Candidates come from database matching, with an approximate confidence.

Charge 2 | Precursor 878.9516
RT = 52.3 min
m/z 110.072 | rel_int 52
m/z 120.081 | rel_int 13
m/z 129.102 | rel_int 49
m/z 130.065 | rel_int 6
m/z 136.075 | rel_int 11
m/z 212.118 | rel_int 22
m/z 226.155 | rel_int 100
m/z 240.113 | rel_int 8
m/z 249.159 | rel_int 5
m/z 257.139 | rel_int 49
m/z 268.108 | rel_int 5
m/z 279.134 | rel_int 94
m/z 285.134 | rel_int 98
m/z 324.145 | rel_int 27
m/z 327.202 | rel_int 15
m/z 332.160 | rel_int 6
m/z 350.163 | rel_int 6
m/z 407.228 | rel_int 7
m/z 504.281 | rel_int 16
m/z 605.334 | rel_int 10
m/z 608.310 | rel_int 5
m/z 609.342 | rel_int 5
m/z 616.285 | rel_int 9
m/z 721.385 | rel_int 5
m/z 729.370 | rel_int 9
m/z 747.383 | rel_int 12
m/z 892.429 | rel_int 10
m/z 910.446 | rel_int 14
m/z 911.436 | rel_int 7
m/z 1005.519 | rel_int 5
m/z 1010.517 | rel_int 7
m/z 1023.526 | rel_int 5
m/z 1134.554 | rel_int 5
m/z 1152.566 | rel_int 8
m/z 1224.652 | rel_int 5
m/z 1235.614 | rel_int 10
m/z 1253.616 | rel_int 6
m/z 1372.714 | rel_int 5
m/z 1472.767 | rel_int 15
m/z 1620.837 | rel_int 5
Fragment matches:
imm(H)	110.07
imm(F)	120.08
imm(Y)	136.08
internal PK	226.16
a2	257.14
y2	279.13
b2	285.13
internal TPK	327.20
y3	407.23
y4	504.28
y5	605.33
b5-H2O	616.29
b6-H2O	729.37
b6	747.38
b7-H2O	892.43
b7	910.45
b8-H2O	1005.52
y8	1010.52
b8	1023.53
b9-H2O	1134.55
b9	1152.57
y10	1224.65
b10-H2O	1235.61
b10	1253.62
y12	1472.77
What it could be:
* HFTFTLYLETPKPY, probability 99%
Formula: C87H121N17O22 | Calculated mass: 1755.8872 Da | Precursor mass error: +0.8 ppm | Matched intensity: 78%

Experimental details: Source organism: Homo sapiens. Tandem mass spectra were obtained by HCD.